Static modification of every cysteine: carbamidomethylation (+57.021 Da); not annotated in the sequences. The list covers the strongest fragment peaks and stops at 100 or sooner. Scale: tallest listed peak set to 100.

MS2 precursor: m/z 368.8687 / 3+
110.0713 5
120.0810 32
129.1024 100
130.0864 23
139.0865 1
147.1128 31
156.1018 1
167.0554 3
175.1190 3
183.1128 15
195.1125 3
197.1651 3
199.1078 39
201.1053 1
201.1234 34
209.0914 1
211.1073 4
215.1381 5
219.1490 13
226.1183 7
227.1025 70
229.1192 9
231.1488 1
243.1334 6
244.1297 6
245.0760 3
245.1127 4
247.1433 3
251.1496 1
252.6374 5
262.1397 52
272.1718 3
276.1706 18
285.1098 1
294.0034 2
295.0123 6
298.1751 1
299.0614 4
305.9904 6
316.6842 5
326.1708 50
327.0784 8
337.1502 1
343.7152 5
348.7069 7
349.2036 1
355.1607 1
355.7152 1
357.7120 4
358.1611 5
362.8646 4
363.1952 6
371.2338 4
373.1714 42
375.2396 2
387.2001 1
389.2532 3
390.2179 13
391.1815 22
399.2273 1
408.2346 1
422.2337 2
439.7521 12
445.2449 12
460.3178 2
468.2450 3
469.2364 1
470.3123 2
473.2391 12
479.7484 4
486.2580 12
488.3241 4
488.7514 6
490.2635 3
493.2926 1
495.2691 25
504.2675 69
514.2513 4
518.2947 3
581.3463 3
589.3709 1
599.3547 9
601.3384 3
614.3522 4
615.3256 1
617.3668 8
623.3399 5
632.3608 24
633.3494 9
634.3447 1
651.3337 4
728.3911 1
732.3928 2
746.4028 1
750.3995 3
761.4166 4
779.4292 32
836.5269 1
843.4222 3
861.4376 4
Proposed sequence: PEVFKLEDK
Reliability: 0.99
Modified residues: none; Theoretical neutral mass: 1103.5863 Da; Precursor error: -1.8 ppm; Explained intensity: 83%; From protein: CUB domain-containing protein 1 (CDCP1, Q9H5V8); Species: Homo sapiens; Observed mass: 1103.584 Da
Peak annotations: immonium F at 120.0810 | y1-18 at 129.1024 | y1-17 at 130.0864 | y1 at 147.1128 | a2 at 199.1078 | internal-EV-28 at 201.1234 | b2-18 at 209.0914 | internal-EV-18 at 211.1073 | internal-LE-28 at 215.1381 | internal-VF-28 at 219.1490 | b2 at 227.1025 | internal-EV at 229.1192 | internal-LE at 243.1334 | y2-18 at 244.1297 | internal-ED at 245.0760 | y2-17 at 245.1127 | internal-VF at 247.1433 | y4(2+) at 252.6374 | y2 at 262.1397 | internal-FK at 276.1706 | a3 at 298.1751 | y5(2+) at 316.6842 | b3 at 326.1708 | b6-18(2+) at 348.7069 | b6-17(2+) at 349.2036 | b6(2+) at 357.7120 | internal-LED at 358.1611 | precursor-18(3+) at 362.8646 | precursor-17(3+) at 363.1952 | y3-18 at 373.1714 | internal-VFK at 375.2396 | internal-FKL at 389.2532 | y6(2+) at 390.2179 | y3 at 391.1815 | b7(2+) at 422.2337 | y7(2+) at 439.7521 | a4 at 445.2449 | b4 at 473.2391 | b8(2+) at 479.7484 | y4-18 at 486.2580 | internal-VFKL at 488.3241 | y8-18(2+) at 495.2691 | y4 at 504.2675 | internal-FKLE at 518.2947 | b5 at 601.3384 | y5-18 at 614.3522 | y5 at 632.3608 | y6-18 at 761.4166 | y6 at 779.4292

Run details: The sample was obtained from Homo sapiens. Tandem mass spectra were obtained by HCD.